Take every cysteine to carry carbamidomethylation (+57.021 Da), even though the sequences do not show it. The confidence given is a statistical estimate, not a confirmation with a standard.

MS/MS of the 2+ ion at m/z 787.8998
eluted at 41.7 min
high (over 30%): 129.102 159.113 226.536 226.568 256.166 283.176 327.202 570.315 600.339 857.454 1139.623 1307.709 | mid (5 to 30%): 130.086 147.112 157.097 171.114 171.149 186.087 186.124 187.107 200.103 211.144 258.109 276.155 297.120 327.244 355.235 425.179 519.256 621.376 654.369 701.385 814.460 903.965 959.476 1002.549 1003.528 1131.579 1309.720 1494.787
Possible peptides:
1. SVQEESTLTPDQLK, probability 0.99
Mods: none; Molecular formula: C66H111N17O27; Order not shown by the fragments: S1-V2, Q3-E4, S6-T7, P10-L13
Fragment matches: 129.102 y1-H2O, 130.086 y1-NH3, 147.112 y1, 159.113 a2, 187.107 b2, 600.339 y5, 701.385 y6, 814.460 y7, 1002.549 y9, 1131.579 y10

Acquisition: The sample was prepared from Fomitopsis pinicola. The proteins were cleaved with trypsin. Measurements were performed with Orbitrap Exploris 480 as the instrument.